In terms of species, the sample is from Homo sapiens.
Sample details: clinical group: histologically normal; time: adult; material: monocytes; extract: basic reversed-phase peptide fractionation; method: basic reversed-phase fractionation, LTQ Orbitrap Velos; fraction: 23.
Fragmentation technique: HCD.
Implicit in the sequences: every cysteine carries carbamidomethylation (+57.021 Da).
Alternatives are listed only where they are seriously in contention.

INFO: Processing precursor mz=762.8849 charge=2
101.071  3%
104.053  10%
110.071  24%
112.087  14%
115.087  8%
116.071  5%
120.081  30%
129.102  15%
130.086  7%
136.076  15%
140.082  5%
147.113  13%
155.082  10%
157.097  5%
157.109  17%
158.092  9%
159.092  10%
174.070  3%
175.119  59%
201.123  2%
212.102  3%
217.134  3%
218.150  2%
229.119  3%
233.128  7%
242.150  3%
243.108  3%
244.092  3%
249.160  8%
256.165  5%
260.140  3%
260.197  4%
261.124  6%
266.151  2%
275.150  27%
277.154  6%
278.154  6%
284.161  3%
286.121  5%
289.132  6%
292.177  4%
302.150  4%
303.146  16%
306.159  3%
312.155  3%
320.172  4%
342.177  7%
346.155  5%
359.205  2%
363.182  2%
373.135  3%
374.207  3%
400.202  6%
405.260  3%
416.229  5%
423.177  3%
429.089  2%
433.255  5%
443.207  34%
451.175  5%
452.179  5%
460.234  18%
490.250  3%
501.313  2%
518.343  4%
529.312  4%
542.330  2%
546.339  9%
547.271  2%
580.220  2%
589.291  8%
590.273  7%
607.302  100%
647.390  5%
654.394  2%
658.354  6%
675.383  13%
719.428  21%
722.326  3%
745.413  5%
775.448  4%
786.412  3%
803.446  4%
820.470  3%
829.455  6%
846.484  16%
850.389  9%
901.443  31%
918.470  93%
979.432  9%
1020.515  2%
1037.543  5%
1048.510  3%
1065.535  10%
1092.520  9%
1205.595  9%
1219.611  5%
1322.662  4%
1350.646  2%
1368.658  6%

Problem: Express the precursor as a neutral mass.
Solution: Evaluating 2 × (m/z − 1.00728) gives 1523.755 Da.

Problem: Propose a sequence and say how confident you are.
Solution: RYLLEQDFPGMR
Reliability: high

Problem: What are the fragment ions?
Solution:
y1 +R	175.12
y2 +M	306.16
y3 +G	363.18
y4 +P	460.23
y5 +F	607.30
y6 +D	722.33
y7 +Q	850.39
y8 +E	979.43
y9 +L	1092.52
y10 +L	1205.60
y11 +Y	1368.66
b2 +RY	320.17
b3 +L	433.26
b4 +L	546.34
b5 +E	675.38
b6 +Q	803.45
b7 +D	918.47
b8 +F	1065.54
b10 +PG	1219.61
b11 +M	1350.65
y1-H2O	157.11
y1-NH3	158.09
y2-NH3	289.13
y3-NH3	346.16
y4-NH3	443.21
y5-NH3	590.27
b2-NH3	303.15
b3-NH3	416.23
b4-NH3	529.31
b5-NH3	658.35
b6-NH3	786.41
b7-NH3	901.44
b8-NH3	1048.51
a2	292.18
a3	405.26
a4	518.34
a5	647.39
a6	775.45
a8	1037.54
a11	1322.66
int(PG)	155.08
int(QD)	244.09
int(YL-CO)	249.16
int(YL)	277.15
int(PGM)	286.12
int(FPG)	302.15
int(EQD)	373.14
imm Q	101.07
imm M	104.05
imm R-NH3	112.09
imm F	120.08
imm Y	136.08

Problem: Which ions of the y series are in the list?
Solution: y1, y2, y3, y4, y5, y6, y7, y8, y9, y10 and y11.

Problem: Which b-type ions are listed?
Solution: b2, b3, b4, b5, b6, b7, b8, b10 and b11.

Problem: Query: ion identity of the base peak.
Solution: The peak at m/z 607.302 is assigned to y5, which represents the last 5 residues (FPGMR), charge 1+.

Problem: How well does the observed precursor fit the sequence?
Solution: With a calculated m/z of 762.8850, the error comes to -0.2 ppm.